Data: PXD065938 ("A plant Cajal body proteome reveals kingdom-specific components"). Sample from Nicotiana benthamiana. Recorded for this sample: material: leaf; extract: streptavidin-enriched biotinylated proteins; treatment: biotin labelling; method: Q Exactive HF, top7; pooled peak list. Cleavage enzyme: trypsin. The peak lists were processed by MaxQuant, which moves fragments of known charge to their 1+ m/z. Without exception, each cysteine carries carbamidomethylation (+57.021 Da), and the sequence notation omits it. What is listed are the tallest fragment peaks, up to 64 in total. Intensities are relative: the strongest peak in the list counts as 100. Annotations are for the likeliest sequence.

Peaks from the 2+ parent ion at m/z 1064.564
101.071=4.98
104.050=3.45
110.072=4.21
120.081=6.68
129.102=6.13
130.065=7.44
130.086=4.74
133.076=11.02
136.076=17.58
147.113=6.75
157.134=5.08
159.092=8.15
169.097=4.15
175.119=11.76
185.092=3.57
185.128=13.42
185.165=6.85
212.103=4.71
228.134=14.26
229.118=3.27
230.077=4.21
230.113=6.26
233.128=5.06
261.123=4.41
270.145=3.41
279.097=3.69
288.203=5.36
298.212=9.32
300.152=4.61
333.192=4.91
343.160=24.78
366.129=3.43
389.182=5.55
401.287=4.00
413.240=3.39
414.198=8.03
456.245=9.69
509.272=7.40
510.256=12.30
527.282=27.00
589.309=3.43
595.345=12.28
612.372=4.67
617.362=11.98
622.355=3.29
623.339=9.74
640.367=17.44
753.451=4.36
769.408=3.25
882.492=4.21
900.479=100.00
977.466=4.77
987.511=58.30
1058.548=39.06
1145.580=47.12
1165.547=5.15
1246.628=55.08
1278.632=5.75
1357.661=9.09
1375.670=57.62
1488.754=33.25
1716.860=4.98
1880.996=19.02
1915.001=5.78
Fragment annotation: 157.134 a2 | 175.119 y1 | 185.092 SP internal | 185.128 b2 | 228.134 IN internal | 229.118 DL internal | 230.077 ND internal | 288.203 y2 | 298.212 b3 | 343.160 IND internal | 401.287 y3 | 456.245 LIND internal | 509.272 b5-H2O | 510.256 b5-NH3 | 527.282 b5 | 612.372 a6 | 617.362 y5 | 622.355 b6-H2O | 623.339 b6-NH3 | 640.367 b6 | 753.451 b7 | 882.492 b8 | 900.479 y8 | 987.511 y9 | 1058.548 y10 | 1145.580 y11 | 1246.628 y12 | 1357.661 y13-H2O | 1375.670 y13 | 1488.754 y14 | 1716.860 y16
Candidate peptides:
  ALINDLLETSASPGESEILR: very strong, 99%
Intensity explained: 75%
Bond coverage: 15 of 19
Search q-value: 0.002
Precursor neutral mass: 2127.113 Da